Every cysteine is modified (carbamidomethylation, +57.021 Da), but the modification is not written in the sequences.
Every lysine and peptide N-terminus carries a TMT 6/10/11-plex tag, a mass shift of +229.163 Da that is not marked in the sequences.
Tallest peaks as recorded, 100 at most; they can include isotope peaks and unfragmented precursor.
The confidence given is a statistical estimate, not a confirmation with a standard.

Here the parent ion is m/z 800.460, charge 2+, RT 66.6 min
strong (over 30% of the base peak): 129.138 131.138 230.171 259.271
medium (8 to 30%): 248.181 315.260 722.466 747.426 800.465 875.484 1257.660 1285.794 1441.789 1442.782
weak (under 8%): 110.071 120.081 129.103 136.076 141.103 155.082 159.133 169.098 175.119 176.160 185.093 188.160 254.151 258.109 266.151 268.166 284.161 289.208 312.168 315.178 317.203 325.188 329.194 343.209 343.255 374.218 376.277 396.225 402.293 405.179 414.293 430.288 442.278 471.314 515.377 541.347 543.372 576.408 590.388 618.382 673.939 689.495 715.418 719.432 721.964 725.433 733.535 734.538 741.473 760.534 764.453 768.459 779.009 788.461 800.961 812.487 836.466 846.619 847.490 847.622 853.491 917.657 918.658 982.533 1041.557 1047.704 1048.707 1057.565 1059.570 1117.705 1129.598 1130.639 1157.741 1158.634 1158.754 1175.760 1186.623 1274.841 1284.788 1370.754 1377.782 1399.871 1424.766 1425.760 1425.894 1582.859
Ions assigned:
175.119	y1 +R
329.194	y3 +PG
442.278	y4 +L
541.347	y5 +V
725.433	y7 +PS
853.491	y8 +Q
982.533	y9 +E
1129.598	y10 +F
1186.623	y11 +G
1257.660	y12 +A
343.255	b1 +L
414.293	b2 +A
471.314	b3 +G
618.382	b4 +F
747.426	b5 +E
875.484	b6 +Q
1059.570	b8 +PS
1158.634	b9 +V
312.168	y3-NH3
836.466	y8-NH3
1041.557	b8-H2O
315.260	a1
590.388	a4
719.432	a5
847.490	a6
1130.639	a9
266.151	int PSV-H2O
268.166	int LPG
284.161	int PSV
405.179	int FEQ
120.081	immonium F
230.171	intact tag
129.138	tag reporter
131.138	tag reporter
Match: LAGFEQPSVLPGR (confidence 0.99)
Formula: C70[13C]4H119N18[15N]O20
Calculated monoisotopic mass: 1598.8983 Da
Share of listed intensity explained: 42%
Backbone bonds with an ion: 10 of 12
Protein: Surfactin synthase subunit 2 (srfAB, Q04747)
Position in protein: 203-215
Organism: Bacillus subtilis
Observed mass: 1598.905 Da
Order taken from the database: P7-S8, P11-G12

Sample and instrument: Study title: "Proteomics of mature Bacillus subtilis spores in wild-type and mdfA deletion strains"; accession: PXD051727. Organism: Bacillus subtilis PY79. Experimental condition: strain: PY79; material: mature spores; extract: high pH reversed-phase peptide fraction; fraction: 5. Digestion of the proteins employed trypsin. Analysis was carried out on Orbitrap Fusion.